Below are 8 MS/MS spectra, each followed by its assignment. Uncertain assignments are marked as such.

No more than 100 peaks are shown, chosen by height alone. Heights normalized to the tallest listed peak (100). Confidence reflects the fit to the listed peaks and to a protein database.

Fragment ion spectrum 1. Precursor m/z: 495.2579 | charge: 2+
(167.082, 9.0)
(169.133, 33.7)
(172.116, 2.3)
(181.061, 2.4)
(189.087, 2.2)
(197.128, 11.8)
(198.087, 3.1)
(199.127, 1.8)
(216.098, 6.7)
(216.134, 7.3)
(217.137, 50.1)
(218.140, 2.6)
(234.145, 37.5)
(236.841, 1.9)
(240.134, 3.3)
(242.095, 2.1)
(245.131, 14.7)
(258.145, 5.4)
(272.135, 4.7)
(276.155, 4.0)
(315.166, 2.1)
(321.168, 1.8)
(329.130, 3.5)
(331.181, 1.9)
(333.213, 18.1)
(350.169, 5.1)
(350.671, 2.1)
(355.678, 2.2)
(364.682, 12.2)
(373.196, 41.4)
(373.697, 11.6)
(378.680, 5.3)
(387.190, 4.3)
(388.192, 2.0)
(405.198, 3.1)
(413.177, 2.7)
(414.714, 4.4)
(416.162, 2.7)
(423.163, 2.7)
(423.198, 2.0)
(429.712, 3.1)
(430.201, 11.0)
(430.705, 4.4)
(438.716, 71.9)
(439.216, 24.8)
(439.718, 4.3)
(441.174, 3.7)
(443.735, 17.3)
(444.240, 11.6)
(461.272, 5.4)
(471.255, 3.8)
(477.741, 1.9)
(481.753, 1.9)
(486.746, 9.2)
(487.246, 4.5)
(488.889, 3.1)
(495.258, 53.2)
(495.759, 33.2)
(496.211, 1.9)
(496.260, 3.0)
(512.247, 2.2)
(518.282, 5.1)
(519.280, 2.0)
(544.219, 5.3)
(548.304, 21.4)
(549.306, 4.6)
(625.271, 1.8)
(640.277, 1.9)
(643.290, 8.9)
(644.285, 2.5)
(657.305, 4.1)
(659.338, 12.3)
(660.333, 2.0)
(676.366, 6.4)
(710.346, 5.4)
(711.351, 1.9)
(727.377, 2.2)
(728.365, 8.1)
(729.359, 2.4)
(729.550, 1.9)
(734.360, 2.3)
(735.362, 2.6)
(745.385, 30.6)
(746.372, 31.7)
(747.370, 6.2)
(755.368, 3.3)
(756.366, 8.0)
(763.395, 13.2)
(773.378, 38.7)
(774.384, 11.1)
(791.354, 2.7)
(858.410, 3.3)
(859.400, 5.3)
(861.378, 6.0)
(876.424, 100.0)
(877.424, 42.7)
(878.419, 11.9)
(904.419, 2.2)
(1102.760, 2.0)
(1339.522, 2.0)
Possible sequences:
  IMS[-18.0106]QSQVSK, very likely, 90%
Calculated mass: 988.5012 Da
Precursor error: +0.1 ppm
Protein's organism: Homo sapiens
Assignments: [(198.087, "internal S[-18.0106]Q"), (216.098, "internal QS"), (216.134, "y2-H2O"), (217.137, "a2"), (218.140, "a2 13C"), (234.145, "y2"), (245.131, "b2"), (315.166, "internal SQV"), (329.130, "internal MS[-18.0106]Q"), (333.213, "y3"), (364.682, "y7-NH3(2+)"), (373.196, "y7(2+)"), (373.697, "y7(2+) 13C"), (413.177, "internal S[-18.0106]QSQ"), (416.162, "internal MS[-18.0106]QS"), (429.712, "y8-H2O(2+)"), (430.201, "y8-NH3(2+)"), (430.705, "y8-NH3(2+) 13C"), (438.716, "y8(2+)"), (439.216, "y8(2+) 13C"), (439.718, "y8(2+) 13C2"), (461.272, "y4"), (486.746, "precursor-NH3(2+)"), (487.246, "precursor-NH3(2+) 13C"), (495.258, "precursor(2+)"), (495.759, "precursor(2+) 13C"), (496.260, "precursor(2+) 13C2"), (548.304, "y5"), (549.306, "y5 13C"), (640.277, "b6-NH3"), (657.305, "b6"), (659.338, "y6-NH3"), (676.366, "y6"), (727.377, "y7-H2O"), (745.385, "y7"), (756.366, "b7"), (858.410, "y8-H2O"), (859.400, "y8-NH3"), (876.424, "y8"), (877.424, "y8 13C")]

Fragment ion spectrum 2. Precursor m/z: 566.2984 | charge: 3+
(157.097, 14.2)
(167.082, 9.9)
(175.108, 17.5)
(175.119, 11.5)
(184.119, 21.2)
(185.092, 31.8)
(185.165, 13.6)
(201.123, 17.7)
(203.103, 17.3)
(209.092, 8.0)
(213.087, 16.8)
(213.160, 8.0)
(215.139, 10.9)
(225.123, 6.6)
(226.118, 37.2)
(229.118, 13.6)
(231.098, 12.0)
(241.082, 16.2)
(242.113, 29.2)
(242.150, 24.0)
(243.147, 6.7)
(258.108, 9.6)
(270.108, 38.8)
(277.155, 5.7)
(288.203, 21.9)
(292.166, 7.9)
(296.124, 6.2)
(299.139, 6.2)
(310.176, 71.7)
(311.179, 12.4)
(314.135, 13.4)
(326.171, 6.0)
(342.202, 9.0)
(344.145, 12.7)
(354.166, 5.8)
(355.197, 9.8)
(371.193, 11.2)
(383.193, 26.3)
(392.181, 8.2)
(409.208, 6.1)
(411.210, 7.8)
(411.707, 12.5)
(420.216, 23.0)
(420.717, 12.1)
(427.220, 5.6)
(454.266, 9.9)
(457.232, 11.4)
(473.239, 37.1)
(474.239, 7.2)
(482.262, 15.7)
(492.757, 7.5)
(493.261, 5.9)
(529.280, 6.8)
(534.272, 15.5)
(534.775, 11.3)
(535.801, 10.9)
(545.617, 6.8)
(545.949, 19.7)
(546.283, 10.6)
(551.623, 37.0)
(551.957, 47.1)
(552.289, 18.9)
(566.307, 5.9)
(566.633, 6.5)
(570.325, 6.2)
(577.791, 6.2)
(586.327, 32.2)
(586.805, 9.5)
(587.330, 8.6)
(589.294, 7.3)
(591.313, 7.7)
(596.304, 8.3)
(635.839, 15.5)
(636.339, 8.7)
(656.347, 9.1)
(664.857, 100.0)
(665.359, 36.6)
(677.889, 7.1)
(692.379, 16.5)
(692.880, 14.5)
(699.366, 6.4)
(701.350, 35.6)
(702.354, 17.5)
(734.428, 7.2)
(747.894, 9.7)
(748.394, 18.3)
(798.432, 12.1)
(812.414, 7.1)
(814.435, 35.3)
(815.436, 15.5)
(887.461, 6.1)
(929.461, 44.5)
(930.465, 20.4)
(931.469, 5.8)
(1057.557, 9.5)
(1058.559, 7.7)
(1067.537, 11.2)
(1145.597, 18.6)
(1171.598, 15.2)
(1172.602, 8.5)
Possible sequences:
  TTE[-18.0106]LVNKDLDIYYK, very likely, 85%
  none of these, long shot, 15%
Calculated mass: 1695.8720 Da
Precursor error: +0.8 ppm
Protein's organism: Homo sapiens
Assignments: [(175.108, "a2"), (185.092, "b2-H2O"), (203.103, "b2"), (292.166, "y2-H2O"), (296.124, "b3-H2O"), (310.176, "y2"), (311.179, "y2 13C"), (314.135, "b3"), (326.171, "internal TE[-18.0106]L"), (342.202, "internal LDI"), (344.145, "internal DLD"), (392.181, "internal DIY"), (409.208, "b4-H2O"), (427.220, "b4"), (457.232, "internal DLDI"), (473.239, "y3"), (474.239, "y3 13C"), (529.280, "y8(2+)"), (577.791, "y9-NH3(2+)"), (586.327, "y4"), (587.330, "y4 13C"), (635.839, "y10(2+)"), (636.339, "y10(2+) 13C"), (692.379, "y11(2+)"), (692.880, "y11(2+) 13C"), (701.350, "y5"), (702.354, "y5 13C"), (747.894, "y12(2+)"), (814.435, "y6"), (815.436, "y6 13C"), (929.461, "y7"), (930.465, "y7 13C"), (931.469, "y7 13C2"), (1057.557, "y8"), (1058.559, "y8 13C"), (1171.598, "y9"), (1172.602, "y9 13C")]

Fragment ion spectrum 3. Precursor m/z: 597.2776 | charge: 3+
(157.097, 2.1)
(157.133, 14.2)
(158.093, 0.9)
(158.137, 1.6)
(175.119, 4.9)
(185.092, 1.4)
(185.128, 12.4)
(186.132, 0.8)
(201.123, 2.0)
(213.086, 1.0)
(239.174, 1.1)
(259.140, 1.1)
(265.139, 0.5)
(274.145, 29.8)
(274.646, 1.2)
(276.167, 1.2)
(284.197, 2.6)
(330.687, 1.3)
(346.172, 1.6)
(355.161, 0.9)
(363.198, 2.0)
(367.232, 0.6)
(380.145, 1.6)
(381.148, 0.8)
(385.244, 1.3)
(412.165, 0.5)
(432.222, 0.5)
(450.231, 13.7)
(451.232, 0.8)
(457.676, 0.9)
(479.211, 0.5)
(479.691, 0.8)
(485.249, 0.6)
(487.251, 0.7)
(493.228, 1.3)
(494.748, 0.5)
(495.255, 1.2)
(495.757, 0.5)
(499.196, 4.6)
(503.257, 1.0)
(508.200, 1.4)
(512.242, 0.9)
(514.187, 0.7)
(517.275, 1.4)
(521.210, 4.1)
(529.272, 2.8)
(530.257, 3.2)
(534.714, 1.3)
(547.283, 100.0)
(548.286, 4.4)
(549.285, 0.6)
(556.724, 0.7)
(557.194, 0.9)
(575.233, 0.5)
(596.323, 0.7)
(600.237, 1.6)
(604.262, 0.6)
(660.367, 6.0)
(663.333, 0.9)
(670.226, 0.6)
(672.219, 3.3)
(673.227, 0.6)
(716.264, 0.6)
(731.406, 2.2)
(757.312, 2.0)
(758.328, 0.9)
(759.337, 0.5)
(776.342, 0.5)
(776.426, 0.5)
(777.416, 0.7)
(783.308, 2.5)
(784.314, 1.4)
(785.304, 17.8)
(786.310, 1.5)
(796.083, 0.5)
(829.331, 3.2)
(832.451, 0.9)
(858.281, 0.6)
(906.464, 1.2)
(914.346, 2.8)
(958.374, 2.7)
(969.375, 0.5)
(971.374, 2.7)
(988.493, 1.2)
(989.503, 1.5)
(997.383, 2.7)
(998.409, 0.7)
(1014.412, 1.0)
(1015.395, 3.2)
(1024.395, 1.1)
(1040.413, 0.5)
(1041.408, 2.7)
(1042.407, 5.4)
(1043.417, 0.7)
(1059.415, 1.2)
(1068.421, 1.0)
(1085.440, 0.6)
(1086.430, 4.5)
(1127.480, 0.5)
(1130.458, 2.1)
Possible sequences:
  ALVTYDLETAIPSSTR with an iron(III) ion in place of three protons (+52.911 Da); the site is not settled, very likely, 90%
Protein's organism: Homo sapiens
Assignments: [(157.097, "internal PS-CO"), (157.133, "a2"), (158.093, "y1-NH3"), (158.137, "a2 13C"), (175.119, "y1"), (185.092, "internal PS"), (185.128, "b2"), (186.132, "b2 13C"), (201.123, "internal VT"), (259.140, "y2-NH3"), (265.139, "y5-H2O(2+)"), (274.145, "y5(2+)"), (274.646, "y5(2+) 13C"), (276.167, "y2"), (284.197, "b3"), (330.687, "y6(2+)"), (346.172, "y3-NH3"), (363.198, "y3"), (367.232, "b4-H2O"), (380.145, "internal TYD"), (381.148, "internal TYD 13C"), (385.244, "b4"), (432.222, "y4-H2O"), (450.231, "y4"), (451.232, "y4 13C"), (479.211, "internal VTYD"), (493.228, "internal TYDL"), (499.196, "y9-NH3(2+)"), (529.272, "y5-H2O"), (530.257, "y5-NH3"), (547.283, "y5"), (548.286, "y5 13C"), (549.285, "y5 13C2"), (660.367, "y6"), (663.333, "b6"), (731.406, "y7"), (832.451, "y8"), (958.374, "b8"), (997.383, "y9-NH3"), (1014.412, "y9"), (1041.408, "b9-H2O"), (1059.415, "b9"), (1127.480, "y10"), (1130.458, "b10")]

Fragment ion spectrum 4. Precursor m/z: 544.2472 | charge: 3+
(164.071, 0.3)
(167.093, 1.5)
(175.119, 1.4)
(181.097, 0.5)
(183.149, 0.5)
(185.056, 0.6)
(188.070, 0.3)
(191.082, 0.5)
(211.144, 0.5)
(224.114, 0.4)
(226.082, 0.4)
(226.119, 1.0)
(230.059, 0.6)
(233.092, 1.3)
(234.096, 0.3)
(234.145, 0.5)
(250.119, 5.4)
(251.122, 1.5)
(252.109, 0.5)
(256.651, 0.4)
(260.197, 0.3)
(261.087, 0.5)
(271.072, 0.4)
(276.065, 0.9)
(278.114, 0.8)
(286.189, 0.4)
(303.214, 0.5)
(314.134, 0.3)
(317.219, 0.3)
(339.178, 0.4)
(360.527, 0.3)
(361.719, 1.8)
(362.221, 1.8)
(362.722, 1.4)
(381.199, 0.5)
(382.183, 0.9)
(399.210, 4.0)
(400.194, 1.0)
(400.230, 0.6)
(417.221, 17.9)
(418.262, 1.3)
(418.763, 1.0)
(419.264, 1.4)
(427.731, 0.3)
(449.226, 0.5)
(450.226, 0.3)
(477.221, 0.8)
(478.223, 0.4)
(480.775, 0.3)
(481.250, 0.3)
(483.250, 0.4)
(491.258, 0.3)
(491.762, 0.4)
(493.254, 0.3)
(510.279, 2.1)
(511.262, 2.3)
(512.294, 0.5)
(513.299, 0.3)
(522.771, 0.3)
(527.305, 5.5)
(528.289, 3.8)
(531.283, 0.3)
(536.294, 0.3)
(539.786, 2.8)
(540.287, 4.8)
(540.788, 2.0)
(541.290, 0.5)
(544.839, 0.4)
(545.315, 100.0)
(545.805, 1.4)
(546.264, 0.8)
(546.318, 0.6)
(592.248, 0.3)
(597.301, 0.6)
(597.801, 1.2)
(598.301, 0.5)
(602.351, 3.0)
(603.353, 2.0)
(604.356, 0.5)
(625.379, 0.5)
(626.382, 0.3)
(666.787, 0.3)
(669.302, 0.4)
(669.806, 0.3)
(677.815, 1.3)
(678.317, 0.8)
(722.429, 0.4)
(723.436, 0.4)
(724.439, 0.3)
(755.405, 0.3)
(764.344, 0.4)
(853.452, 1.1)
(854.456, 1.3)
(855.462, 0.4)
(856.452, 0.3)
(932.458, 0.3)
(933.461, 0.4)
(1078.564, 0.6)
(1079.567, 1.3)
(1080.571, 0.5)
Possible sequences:
  NYC[+57.0215]DPQGH[+57.0215]PSTGLK, very likely, 90%
Calculated mass: 1629.7206 Da
Precursor error: -0.5 ppm
Protein's organism: Homo sapiens
Assignments: [(250.119, "a2"), (251.122, "a2 13C"), (260.197, "y2"), (261.087, "b2-NH3"), (278.114, "b2"), (317.219, "y3"), (418.262, "y4"), (491.258, "y9(2+)"), (539.786, "y10(2+)"), (597.301, "y11(2+)"), (602.351, "y6"), (603.353, "y6 13C"), (604.356, "y6 13C2"), (853.452, "y8"), (1078.564, "y10")]

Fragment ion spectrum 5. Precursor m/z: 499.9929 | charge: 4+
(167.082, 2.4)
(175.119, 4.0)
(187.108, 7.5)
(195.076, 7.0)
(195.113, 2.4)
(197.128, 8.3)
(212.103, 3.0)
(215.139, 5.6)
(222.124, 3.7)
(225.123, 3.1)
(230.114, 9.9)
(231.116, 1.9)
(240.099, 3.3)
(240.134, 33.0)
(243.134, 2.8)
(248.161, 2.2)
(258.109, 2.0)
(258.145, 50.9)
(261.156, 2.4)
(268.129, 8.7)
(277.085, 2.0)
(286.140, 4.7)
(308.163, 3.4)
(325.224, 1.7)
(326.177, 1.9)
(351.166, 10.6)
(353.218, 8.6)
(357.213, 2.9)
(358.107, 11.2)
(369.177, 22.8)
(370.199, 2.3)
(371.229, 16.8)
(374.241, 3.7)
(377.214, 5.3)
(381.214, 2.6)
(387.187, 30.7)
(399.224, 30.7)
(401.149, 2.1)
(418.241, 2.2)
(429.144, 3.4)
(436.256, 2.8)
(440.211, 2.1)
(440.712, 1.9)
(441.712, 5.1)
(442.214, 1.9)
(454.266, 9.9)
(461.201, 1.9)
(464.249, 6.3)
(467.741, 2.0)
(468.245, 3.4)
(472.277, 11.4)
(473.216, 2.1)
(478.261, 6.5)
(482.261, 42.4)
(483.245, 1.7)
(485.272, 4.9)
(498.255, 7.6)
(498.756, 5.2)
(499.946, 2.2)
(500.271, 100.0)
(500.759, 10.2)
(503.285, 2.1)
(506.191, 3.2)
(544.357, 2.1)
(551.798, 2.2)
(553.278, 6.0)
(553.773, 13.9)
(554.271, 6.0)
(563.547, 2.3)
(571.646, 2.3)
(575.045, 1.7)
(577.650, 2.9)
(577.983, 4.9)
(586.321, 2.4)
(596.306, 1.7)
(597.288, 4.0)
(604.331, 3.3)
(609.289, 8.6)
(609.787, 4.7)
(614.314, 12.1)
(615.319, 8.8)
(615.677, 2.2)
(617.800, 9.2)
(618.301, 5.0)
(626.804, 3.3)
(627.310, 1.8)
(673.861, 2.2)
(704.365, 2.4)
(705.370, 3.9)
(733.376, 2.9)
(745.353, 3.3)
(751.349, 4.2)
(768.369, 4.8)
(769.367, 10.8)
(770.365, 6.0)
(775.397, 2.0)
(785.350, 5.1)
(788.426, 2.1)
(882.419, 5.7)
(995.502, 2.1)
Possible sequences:
  KLDQEMEQLNH[+15.9949]HTTTR, likely, 75%
  KLDQEMEQLNHH[+15.9949]TTTR, long shot, 10%
Protein's organism: Homo sapiens
Assignments under the best match: [(175.119, "y1"), (308.163, "y5(2+)"), (357.213, "b3"), (377.214, "y3"), (441.712, "y7(2+)"), (442.214, "y7(2+) 13C"), (468.245, "b4-NH3"), (478.261, "y4"), (485.272, "b4"), (498.255, "y8(2+)"), (498.756, "y8(2+) 13C"), (553.278, "y9-H2O(2+)"), (553.773, "y9-NH3(2+)"), (554.271, "y9-NH3(2+) 13C"), (586.321, "a5"), (596.306, "b5-H2O"), (597.288, "b5-NH3"), (614.314, "b5"), (615.319, "b5 13C"), (617.800, "y10-H2O(2+)"), (618.301, "y10-H2O(2+) 13C"), (626.804, "y10(2+)"), (627.310, "y10(2+) 13C"), (745.353, "b6"), (751.349, "y6-NH3"), (768.369, "y6"), (882.419, "y7"), (995.502, "y8")]

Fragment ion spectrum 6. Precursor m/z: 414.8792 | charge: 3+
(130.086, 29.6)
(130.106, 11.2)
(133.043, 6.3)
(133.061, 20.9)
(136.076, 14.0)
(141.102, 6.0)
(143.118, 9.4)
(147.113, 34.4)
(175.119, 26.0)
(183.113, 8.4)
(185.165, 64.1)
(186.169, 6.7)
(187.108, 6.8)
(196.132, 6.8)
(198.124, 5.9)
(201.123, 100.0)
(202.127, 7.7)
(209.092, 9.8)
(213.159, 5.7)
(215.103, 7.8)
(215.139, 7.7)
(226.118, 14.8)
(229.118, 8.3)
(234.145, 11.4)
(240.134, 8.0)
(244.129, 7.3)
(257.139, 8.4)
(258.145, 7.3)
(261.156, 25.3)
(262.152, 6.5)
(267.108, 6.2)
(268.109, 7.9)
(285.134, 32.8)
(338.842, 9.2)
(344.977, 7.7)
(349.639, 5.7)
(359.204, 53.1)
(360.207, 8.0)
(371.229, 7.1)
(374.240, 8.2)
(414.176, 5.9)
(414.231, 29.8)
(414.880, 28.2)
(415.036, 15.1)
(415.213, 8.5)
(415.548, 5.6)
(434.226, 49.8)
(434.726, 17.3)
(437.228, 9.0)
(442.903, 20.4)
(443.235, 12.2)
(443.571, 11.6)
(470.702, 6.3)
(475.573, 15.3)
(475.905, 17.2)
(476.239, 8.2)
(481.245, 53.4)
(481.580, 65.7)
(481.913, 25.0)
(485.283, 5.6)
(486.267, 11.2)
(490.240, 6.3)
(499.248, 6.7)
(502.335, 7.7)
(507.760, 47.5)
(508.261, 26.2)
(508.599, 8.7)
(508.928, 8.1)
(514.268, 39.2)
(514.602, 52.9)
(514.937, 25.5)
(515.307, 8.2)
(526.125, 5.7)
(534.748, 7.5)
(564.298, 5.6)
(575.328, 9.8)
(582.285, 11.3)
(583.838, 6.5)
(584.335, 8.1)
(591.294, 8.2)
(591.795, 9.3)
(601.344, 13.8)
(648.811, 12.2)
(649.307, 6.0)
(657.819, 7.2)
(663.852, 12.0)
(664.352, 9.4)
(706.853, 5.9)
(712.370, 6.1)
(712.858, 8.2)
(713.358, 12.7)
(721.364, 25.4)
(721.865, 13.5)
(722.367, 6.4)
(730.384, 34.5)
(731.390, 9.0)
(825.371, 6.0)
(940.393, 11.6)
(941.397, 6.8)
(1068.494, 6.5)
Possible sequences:
  DLFHENKPSR, near certain, 99%
Calculated mass: 1241.6153 Da
Precursor error: +0.4 ppm
Protein's organism: Homo sapiens
Assignments: [(175.119, "y1"), (201.123, "a2"), (202.127, "a2 13C"), (229.118, "b2"), (262.152, "y2"), (338.842, "y8(3+)"), (359.204, "y3"), (360.207, "y3 13C"), (414.176, "internal FHE"), (414.880, "precursor(3+)"), (415.213, "precursor(3+) 13C"), (415.548, "precursor(3+) 13C2"), (434.226, "y7(2+)"), (434.726, "y7(2+) 13C"), (499.248, "y8-NH3(2+)"), (507.760, "y8(2+)"), (508.261, "y8(2+) 13C"), (564.298, "y9(2+)"), (601.344, "y5"), (712.370, "y6-H2O"), (713.358, "y6-NH3"), (730.384, "y6"), (731.390, "y6 13C")]

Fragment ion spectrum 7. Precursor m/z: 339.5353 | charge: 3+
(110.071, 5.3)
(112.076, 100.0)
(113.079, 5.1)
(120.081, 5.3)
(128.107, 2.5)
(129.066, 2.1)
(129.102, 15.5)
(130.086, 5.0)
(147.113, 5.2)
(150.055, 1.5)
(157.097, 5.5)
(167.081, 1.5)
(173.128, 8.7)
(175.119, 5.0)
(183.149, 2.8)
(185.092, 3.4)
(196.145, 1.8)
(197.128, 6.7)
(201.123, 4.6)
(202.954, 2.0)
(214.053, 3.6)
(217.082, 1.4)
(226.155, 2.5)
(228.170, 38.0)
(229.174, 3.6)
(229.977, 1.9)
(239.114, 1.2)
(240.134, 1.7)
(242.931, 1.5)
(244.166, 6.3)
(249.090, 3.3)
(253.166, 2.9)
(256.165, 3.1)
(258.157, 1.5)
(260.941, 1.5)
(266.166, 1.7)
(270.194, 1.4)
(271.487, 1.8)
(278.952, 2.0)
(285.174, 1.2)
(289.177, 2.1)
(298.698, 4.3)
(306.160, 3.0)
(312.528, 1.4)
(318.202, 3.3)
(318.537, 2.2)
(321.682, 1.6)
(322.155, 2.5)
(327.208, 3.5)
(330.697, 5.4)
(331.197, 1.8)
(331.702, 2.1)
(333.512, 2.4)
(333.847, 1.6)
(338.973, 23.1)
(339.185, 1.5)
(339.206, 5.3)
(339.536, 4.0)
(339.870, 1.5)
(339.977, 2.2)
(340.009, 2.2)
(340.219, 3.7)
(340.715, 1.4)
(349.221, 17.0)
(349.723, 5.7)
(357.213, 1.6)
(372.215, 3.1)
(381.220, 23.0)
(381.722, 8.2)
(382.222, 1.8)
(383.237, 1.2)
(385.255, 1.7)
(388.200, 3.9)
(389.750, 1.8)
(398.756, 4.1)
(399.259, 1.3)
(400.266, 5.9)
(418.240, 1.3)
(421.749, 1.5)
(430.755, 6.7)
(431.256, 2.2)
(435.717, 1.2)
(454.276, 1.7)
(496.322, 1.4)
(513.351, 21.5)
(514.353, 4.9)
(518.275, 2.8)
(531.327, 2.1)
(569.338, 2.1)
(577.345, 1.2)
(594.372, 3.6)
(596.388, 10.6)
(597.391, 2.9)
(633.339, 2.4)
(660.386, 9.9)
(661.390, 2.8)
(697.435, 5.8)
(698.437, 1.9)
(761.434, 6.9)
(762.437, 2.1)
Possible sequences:
  K[+27.9949]VTM[+15.9949]LRPK, likely, 70%
  [+27.9949]-KVTM[+15.9949]LRPK, long shot, 20%
Protein's organism: Homo sapiens
Assignments under the best match: [(129.102, "a1"), (130.086, "y1-NH3"), (147.113, "y1"), (226.155, "y2-H2O"), (228.170, "a2"), (229.174, "a2 13C"), (244.166, "y2"), (256.165, "b2"), (298.698, "y5-CH4SO(2+)"), (318.202, "precursor-CH4SO(3+)"), (318.537, "precursor-CH4SO(3+) 13C"), (330.697, "y5(2+)"), (331.197, "y5(2+) 13C"), (339.536, "precursor(3+)"), (339.870, "precursor(3+) 13C"), (349.221, "y6-CH4SO(2+)"), (349.723, "y6-CH4SO(2+) 13C"), (357.213, "b3"), (372.215, "y6-H2O(2+)"), (381.220, "y6(2+)"), (381.722, "y6(2+) 13C"), (382.222, "y6(2+) 13C2"), (383.237, "y3-NH3"), (398.756, "y7-CH4SO(2+)"), (399.259, "y7-CH4SO(2+) 13C"), (400.266, "y3"), (421.749, "y7-H2O(2+)"), (430.755, "y7(2+)"), (431.256, "y7(2+) 13C"), (496.322, "y4-NH3"), (513.351, "y4"), (514.353, "y4 13C"), (518.275, "internal TM[+15.9949]LR"), (596.388, "y5-CH4SO"), (597.391, "y5-CH4SO 13C"), (660.386, "y5"), (661.390, "y5 13C"), (697.435, "y6-CH4SO"), (698.437, "y6-CH4SO 13C"), (761.434, "y6"), (762.437, "y6 13C")]

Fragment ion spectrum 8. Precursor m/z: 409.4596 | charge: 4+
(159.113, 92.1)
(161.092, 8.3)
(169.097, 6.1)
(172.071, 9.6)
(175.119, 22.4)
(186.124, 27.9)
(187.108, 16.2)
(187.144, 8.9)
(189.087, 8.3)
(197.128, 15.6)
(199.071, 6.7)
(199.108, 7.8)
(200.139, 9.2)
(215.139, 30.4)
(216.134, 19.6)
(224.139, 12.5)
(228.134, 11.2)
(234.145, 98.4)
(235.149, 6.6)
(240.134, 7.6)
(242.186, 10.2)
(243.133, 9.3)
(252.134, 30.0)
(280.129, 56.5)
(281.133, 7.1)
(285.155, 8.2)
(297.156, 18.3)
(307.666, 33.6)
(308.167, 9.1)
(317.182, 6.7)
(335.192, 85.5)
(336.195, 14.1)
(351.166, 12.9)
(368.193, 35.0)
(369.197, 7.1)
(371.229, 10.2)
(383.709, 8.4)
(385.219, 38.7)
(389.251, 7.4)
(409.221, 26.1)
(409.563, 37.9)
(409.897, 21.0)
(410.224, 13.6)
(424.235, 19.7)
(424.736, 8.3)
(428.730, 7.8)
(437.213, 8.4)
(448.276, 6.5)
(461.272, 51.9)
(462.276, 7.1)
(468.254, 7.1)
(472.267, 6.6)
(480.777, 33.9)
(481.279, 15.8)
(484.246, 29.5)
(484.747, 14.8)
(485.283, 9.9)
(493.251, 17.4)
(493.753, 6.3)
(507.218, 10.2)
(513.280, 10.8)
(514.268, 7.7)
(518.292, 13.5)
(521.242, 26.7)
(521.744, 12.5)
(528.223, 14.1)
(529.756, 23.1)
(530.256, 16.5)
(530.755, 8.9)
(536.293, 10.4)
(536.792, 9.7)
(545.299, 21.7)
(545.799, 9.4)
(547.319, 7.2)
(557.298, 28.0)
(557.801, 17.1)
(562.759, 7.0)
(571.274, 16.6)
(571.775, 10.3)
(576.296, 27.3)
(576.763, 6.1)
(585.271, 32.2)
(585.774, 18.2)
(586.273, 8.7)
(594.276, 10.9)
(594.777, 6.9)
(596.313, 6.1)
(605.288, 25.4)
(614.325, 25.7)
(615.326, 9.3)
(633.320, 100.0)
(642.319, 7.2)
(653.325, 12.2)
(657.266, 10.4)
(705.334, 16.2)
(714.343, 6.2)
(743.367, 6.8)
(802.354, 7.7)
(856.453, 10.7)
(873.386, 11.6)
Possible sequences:
  EK[+57.0215]AC[+57.0215]EIRDQITSK, toss-up, 50%
  [+57.0215]-EKAC[+57.0215]EIRDQITSK, long shot, 15%
  E[+57.0215]KAC[+57.0215]EIRDQITSK, long shot, 5%
  none of these, long shot, 30%
Assignments under the best match: [(216.134, "y2-H2O"), (234.145, "y2"), (235.149, "y2 13C"), (297.156, "b2-H2O"), (317.182, "y3-H2O"), (335.192, "y3"), (336.195, "y3 13C"), (368.193, "b3-H2O"), (369.197, "b3-H2O 13C"), (385.219, "internal IRD"), (424.235, "y7(2+)"), (424.736, "y7(2+) 13C"), (448.276, "y4"), (472.267, "y8-NH3(2+)"), (480.777, "y8(2+)"), (481.279, "y8(2+) 13C"), (513.280, "internal IRDQ"), (521.242, "b8-H2O(2+)"), (521.744, "b8-H2O(2+) 13C"), (528.223, "b4-H2O"), (536.293, "y9-H2O(2+)"), (536.792, "y9-H2O(2+) 13C"), (545.299, "y9(2+)"), (545.799, "y9(2+) 13C"), (585.271, "b9-H2O(2+)"), (585.774, "b9-H2O(2+) 13C"), (586.273, "b9-H2O(2+) 13C2"), (594.276, "b9(2+)"), (594.777, "b9(2+) 13C"), (657.266, "b5-H2O")]

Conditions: Material from Homo sapiens was analysed. Protein cleavage by trypsin. Instrument | Orbitrap Exploris 480. Peaks come from MaxQuant's processed lists, in which most multiply charged fragments are given as 1+.